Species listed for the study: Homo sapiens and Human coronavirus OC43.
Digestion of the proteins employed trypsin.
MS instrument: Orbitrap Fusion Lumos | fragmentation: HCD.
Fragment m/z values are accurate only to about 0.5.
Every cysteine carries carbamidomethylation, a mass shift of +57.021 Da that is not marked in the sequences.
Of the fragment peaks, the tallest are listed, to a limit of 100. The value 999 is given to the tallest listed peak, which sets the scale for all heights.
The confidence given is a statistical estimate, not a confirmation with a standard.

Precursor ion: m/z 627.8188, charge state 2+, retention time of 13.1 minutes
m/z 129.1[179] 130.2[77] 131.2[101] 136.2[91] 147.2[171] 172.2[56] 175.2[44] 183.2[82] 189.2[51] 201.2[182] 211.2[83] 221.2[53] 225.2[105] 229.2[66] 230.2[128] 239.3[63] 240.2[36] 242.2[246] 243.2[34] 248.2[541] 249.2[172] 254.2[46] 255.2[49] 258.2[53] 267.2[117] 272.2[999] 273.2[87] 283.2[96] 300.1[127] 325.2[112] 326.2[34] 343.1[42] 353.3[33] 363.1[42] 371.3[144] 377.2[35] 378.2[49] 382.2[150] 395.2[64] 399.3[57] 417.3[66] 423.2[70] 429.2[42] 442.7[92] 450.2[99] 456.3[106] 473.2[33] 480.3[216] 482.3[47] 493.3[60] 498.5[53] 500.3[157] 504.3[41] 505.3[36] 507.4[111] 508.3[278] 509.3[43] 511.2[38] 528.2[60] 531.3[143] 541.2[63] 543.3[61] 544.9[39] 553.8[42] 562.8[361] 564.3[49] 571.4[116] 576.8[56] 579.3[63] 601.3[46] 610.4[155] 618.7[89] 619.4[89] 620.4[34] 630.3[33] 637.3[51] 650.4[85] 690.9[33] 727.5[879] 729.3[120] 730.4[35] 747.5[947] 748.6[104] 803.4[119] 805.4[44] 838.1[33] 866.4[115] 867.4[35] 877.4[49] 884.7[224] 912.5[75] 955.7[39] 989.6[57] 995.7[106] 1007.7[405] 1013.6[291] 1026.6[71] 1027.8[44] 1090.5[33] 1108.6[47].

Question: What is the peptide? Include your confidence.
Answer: IQEHPSLSDTK
Posterior probability: 99%

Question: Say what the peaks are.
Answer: 129.1 [y1-18] | 147.2 [y1] | 225.2 [b2-17] | 230.2 [y2-18] | 242.2 [b2] | 248.2 [y2] | 353.3 [b3-18] | 371.3 [b3] | 450.2 [y4] | 480.3 [a4] | 507.4 [y9^2+] | 508.3 [b4] | 509.3 [b4 isotope] | 571.4 [y10^2+] | 650.4 [y6] | 747.5 [y7] | 748.6 [y7 isotope] | 884.7 [y8] | 989.6 [b9-18] | 1007.7 [b9] | 1013.6 [y9] | 1108.6 [b10]